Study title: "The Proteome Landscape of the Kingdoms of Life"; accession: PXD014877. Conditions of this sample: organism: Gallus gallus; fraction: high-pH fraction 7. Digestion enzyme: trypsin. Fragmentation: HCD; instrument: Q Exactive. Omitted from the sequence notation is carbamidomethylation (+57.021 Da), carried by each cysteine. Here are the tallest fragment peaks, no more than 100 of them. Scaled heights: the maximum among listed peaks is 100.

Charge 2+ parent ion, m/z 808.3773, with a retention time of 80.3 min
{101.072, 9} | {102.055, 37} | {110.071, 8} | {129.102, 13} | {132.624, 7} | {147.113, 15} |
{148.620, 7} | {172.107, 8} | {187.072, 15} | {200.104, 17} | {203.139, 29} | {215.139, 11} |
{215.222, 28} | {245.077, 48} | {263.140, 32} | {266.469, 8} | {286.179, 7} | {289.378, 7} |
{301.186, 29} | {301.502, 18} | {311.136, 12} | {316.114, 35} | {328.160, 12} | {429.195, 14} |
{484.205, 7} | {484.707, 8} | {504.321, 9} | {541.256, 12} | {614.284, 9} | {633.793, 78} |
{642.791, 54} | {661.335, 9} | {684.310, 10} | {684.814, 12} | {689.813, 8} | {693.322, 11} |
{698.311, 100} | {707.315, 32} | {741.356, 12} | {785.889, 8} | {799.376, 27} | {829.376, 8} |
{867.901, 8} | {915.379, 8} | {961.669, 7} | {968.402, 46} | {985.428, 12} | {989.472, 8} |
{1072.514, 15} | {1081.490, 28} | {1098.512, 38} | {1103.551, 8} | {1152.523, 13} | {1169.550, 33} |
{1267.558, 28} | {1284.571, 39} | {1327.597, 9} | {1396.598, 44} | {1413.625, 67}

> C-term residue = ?
Alanine (A)

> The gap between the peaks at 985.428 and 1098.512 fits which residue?
The spacing comes out at 113.084. That corresponds to leucine or isoleucine (L/I), residue mass 113.084.

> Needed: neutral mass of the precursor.
A neutral mass of 1614.740 Da follows from (m/z − 1.00728) × 2.

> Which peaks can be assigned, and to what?
203.139: y2
200.104: b2
328.160: b3
741.356: b6
985.428: b8
1098.512: b9
1169.550: b10
1284.571: b11
642.791: b11^2+
1413.625: b12
707.315: b12^2+
429.195: y4-H2O
311.136: b3-NH3
968.402: b8-NH3
484.707: b8-NH3^2+
1081.490: b9-NH3
541.256: b9-NH3^2+
1152.523: b10-NH3
1267.558: b11-NH3
633.793: b11-H2O^2+
1396.598: b12-NH3
698.311: b12-H2O^2+
101.072: a1
172.107: a2
799.376: p-H2O^2+
187.072: internal AD
245.077: internal DE
316.114: internal ADE
102.055: imm. E

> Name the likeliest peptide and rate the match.
QAQQERDELADEIA
Certainty: almost certain

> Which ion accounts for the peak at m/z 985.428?
You are looking at b8 at m/z 985.428, which corresponds to the first 8 residues (QAQQERDE), charge 1+.

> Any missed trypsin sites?
Total missed: 1 (after R6).

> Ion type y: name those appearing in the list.
y2.